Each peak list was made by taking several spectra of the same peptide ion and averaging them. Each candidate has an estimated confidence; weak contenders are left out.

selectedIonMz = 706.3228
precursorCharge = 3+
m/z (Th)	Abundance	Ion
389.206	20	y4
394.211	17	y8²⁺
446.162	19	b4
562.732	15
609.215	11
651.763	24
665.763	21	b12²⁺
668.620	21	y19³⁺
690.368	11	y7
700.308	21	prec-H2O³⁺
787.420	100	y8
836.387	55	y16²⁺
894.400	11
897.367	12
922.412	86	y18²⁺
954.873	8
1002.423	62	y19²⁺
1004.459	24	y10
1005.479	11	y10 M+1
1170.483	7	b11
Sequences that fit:
1. IC[Carbamidomethyl]GDPGHFTQGC[Carbamidomethyl]PSTLGANK [probable, 90%]
Mods: carbamidomethylation on C2 and carbamidomethylation on C12
Monoisotopic mass: 2115.9466 Da
Matched intensity: 85%
Bonds covered: 8 of 19
Residues the ladder does not order: G3-D4, P5-Q10, S14-L16, G17-K20

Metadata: The sample under study is from Zea mays. Tandem mass spectra were obtained by CID.